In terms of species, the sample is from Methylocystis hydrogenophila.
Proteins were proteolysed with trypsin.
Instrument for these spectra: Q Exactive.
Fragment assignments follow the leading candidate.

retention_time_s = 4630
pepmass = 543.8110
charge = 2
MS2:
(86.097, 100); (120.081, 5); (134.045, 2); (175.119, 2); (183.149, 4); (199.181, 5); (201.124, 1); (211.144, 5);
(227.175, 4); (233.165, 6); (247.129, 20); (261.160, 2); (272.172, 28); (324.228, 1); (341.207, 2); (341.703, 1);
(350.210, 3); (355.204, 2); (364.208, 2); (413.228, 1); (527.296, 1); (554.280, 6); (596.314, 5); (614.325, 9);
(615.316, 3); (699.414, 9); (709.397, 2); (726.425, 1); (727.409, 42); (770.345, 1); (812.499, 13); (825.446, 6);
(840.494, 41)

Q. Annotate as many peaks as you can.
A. 134.045 [y1 +D] | 247.129 [y2 +L] | 527.296 [b5] | 614.325 [b6 +S] | 727.409 [b7 +I] | 364.208 [b7 2+] | 840.494 [b8 +I] | 596.314 [b6-H2O] | 709.397 [b7-H2O] | 355.204 [b7-H2O 2+] | 699.414 [a7] | 812.499 [a8] | 199.181 [internal II-CO] | 201.124 [internal LS] | 227.175 [internal II] | 86.097 [Imm-L/I]

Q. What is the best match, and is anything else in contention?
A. GREALSIILD
Posterior probability: 0.99